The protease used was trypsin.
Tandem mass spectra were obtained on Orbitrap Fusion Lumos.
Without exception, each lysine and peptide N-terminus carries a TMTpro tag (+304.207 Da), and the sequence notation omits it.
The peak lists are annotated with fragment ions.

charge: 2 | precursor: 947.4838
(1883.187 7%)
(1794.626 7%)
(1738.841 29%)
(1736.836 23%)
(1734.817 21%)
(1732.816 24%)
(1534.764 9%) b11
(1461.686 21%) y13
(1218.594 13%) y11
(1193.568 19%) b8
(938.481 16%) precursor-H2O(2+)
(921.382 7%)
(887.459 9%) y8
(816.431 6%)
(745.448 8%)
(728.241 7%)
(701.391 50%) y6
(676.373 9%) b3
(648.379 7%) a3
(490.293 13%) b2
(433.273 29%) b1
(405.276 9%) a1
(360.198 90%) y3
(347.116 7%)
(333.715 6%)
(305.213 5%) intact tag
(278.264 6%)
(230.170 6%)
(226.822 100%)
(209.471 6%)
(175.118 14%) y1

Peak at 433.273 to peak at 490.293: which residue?
It works out to 57.020, which fits glycine (G) (residue mass 57.021).

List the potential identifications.
#1 QGWTTEADLLDGQR (0.99)

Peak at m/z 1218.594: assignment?
m/z 1218.594: y11, the last 11 residues (TTEADLLDGQR), charge 1+.

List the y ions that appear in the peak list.
y1, y3, y6, y8, y11 and y13.